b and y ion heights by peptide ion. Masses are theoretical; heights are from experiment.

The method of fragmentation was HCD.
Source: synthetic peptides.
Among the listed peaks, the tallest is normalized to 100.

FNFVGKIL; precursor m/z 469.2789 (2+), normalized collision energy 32
[132.1019:15.58] (y1);
[245.1860:15.76] (y2);
[262.1186:100.00] (b2);
[265.1891:0.93] (y5^2);
[338.7232:1.13] (y6^2);
[373.2809:9.67] (y3);
[409.1870:22.94] (b3);
[430.3024:47.88] (y4);
[508.2554:2.81] (b4);
[529.3708:18.92] (y5);
[565.2769:1.38] (b5);
[676.4392:13.20] (y6);
[693.3719:1.03] (b6);
[790.4822:5.39] (y7);
[806.4559:3.48] (b7)

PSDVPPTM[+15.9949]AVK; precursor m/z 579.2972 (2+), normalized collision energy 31
[147.1128:2.72] (y1);
[185.0921:11.41] (b2);
[246.1812:0.49] (y2);
[300.1190:61.08] (b3);
[317.2183:0.58] (y3);
[380.2071:5.74] (y7^2);
[399.1874:28.08] (b4);
[464.2537:0.72] (y4);
[496.2402:2.08] (b5);
[565.3014:0.71] (y5);
[662.3542:7.79] (y6);
[759.4069:100.00] (y7);
[858.4753:6.92] (y8);
[912.4131:0.60] (b9);
[973.5023:8.37] (y9);
[1011.4816:0.75] (b10);
[1060.5343:11.32] (y10)

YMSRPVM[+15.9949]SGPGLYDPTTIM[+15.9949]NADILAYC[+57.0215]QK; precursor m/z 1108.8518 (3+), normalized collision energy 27
[147.1128:14.84] (y1);
[435.2020:71.04] (y3);
[590.2679:30.98] (b11^2);
[598.2654:76.76] (y4);
[646.8099:39.43] (b12^2);
[669.3025:72.80] (y5);
[728.3416:32.37] (b13^2);
[728.3522:32.37] (y12^2);
[782.3865:80.32] (y6);
[785.8550:34.84] (b14^2);
[877.9262:100.00] (y15^2);
[881.4008:23.56] (b7);
[895.4706:35.91] (y7);
[1010.4976:42.48] (y8);
[1025.4543:38.18] (b9);
[1081.5347:47.53] (y9);
[1158.0289:14.55] (b21^2);
[1179.5286:31.81] (b11);
[1195.5776:52.15] (y10);
[1292.6125:22.52] (b12);
[1342.6130:67.63] (y11);
[1455.6759:55.37] (b13);
[1455.6970:55.37] (y12);
[1570.7029:83.50] (b14);
[1754.8452:17.44] (y15)

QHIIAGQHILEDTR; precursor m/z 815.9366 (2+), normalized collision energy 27
[175.1190:7.96] (y1);
[266.1248:50.63] (b2);
[276.1666:100.00] (y2);
[379.2088:50.93] (b3);
[391.1936:7.18] (y3);
[492.2929:8.17] (b4);
[520.2361:7.97] (y4);
[563.3300:10.21] (b5);
[620.3515:6.94] (b6);
[626.8359:7.81] (y11^2);
[633.3203:12.03] (y5);
[683.3779:15.49] (y12^2);
[746.4043:12.34] (y6);
[751.9073:10.80] (y13^2);
[883.4632:20.39] (y7);
[1011.5218:10.05] (y8);
[1068.5432:53.17] (y9);
[1139.5803:72.02] (y10);
[1252.6644:74.95] (y11);
[1355.7067:13.24] (b12);
[1365.7485:46.17] (y12)